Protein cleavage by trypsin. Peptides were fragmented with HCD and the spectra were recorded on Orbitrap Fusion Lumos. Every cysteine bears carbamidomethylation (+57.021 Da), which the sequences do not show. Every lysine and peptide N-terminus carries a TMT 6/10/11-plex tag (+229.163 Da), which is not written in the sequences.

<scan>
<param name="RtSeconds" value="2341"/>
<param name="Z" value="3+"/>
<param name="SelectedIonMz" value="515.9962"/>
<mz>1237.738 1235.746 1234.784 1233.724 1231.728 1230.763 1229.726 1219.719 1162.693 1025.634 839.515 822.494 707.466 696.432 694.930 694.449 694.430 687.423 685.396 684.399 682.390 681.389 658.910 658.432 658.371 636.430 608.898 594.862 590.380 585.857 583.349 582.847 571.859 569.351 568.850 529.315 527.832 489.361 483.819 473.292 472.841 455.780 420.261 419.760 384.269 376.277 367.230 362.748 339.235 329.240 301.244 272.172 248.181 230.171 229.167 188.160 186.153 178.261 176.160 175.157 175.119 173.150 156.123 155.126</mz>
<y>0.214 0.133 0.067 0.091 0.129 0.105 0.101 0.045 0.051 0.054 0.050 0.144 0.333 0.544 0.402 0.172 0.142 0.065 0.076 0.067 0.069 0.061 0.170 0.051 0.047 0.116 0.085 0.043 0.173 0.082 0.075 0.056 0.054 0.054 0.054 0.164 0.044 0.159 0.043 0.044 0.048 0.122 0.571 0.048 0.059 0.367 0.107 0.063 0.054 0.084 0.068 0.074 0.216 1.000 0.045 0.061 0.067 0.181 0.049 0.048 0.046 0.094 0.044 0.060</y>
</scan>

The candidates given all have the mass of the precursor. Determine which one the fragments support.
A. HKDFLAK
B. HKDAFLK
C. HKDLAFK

HKDAFLK (B). Matched b and y ions stand at 9 for A, 13 for B and 9 for C.

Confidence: almost certain, 99%
Annotation: 376.28 y1, 489.36 y2, 636.43 y3, 707.47 y4, 822.49 y5, 590.38 y6++, 367.23 b1, 362.75 b2++, 839.52 b3, 420.26 b3++, 455.78 b4++, 529.32 b5++, 585.86 b6++, 339.24 a1, 230.17 cleaved tag